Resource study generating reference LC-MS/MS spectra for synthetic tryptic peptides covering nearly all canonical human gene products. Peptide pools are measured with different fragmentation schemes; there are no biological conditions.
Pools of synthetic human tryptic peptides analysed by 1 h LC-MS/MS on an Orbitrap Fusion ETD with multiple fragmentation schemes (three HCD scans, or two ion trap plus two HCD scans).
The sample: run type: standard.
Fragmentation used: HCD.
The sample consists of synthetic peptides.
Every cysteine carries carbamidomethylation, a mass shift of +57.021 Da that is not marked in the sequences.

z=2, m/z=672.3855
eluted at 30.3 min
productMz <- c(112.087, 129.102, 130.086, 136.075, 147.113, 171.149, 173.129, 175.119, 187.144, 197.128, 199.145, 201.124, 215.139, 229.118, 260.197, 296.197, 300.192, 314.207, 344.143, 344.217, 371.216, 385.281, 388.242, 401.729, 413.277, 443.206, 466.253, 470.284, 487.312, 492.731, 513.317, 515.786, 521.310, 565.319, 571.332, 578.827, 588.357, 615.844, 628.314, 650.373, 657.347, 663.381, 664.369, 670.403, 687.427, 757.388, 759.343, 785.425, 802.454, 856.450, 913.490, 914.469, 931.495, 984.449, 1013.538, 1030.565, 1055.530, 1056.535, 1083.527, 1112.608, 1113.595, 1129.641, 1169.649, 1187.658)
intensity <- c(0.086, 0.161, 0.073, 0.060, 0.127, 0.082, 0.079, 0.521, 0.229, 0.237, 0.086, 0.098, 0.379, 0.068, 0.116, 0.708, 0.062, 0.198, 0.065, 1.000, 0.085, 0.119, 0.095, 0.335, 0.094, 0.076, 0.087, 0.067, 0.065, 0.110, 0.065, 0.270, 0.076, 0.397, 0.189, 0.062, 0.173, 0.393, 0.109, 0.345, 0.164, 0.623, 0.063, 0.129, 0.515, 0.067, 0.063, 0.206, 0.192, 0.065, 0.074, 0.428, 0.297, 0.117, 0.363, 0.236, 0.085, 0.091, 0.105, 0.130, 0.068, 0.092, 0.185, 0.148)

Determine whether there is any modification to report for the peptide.
Modifications to report: none.

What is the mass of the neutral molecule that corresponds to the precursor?
The m/z less the proton mass (1.00728), all multiplied by 2, is 1342.756 Da.

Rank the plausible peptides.
LTVVEDVTVGRR
Conf.: 99%

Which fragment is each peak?
  175.119 y1
  388.242 y3
  487.312 y4
  588.357 y5
  687.427 y6
  344.217 y6^2
  802.454 y7
  401.729 y7^2
  931.495 y8
  466.253 y8^2
  1030.565 y9
  515.786 y9^2
  1129.641 y10
  565.319 y10^2
  615.844 y11^2
  215.139 b2
  314.207 b3
  413.277 b4
  657.347 b6
  1169.649 b11
  371.216 y3-NH3
  470.284 y4-NH3
  571.332 y5-NH3
  670.403 y6-NH3
  785.425 y7-NH3
  913.490 y8-H2O
  914.469 y8-NH3
  1112.608 y10-NH3
  197.128 b2-H2O
  296.197 b3-H2O
  187.144 a2
  385.281 a4
  663.381 precursor-H2O^2
  171.149 internal VV-CO
  173.129 internal TV-CO
  199.145 internal VV
  201.124 internal TV
  229.118 internal VE
  300.192 internal TVV
  344.143 internal VED
  112.087 imm(R-NH3)

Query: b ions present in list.
b2, b3, b4, b6 and b11.